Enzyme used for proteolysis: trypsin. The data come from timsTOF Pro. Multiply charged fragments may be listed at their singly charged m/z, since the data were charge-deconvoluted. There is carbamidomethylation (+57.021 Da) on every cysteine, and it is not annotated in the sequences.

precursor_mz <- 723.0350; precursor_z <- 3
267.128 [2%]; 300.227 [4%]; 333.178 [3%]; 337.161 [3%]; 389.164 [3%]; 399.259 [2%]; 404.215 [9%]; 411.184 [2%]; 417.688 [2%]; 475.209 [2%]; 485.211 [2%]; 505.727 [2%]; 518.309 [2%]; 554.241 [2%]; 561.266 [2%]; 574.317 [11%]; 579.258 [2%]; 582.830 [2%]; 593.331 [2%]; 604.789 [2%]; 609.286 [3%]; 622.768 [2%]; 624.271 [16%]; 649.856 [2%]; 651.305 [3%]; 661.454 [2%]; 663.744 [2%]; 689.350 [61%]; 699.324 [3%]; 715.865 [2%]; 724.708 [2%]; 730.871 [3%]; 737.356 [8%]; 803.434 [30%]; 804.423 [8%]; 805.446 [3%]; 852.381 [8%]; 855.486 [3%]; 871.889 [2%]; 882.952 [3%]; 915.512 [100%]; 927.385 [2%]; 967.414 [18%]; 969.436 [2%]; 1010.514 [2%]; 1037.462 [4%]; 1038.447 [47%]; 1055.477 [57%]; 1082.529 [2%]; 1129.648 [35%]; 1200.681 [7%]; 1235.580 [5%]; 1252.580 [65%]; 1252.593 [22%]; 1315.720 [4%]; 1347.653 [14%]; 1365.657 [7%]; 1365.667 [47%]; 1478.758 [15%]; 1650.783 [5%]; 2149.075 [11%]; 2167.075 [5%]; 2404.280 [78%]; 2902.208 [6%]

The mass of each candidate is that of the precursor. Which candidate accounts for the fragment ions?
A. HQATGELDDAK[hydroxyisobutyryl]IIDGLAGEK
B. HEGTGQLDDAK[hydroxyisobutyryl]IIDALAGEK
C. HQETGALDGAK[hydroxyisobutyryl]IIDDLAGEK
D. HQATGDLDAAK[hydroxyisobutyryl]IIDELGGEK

Which one? A, HQATGELDDAK[hydroxyisobutyryl]IIDGLAGEK. Number of matched b and y ions: 19 for A, 3 for B, 8 for C and 2 for D.

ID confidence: 90%
Fragment ions:
ion	m/z
y_3	333.178
b_3	337.161
internal AK[hydroxyisobutyryl]I	399.259
y_4	404.215
b_8-H2O²⁺	417.688
b_9-H2O²⁺	475.209
y_6	574.317
b_6	624.271
y_12-NH3²⁺	649.856
y_7	689.350
y_13²⁺	715.865
b_13-H2O²⁺	730.871
b_7	737.356
b_8	852.381
y_9	915.512
b_9	967.414
b_10	1038.447
y_10	1129.648
y_11	1200.681
b_11	1252.580
y_12	1315.720
b_12-H2O	1347.653
b_12	1365.667
b_13	1478.758
b_15	1650.783
precursor	2167.075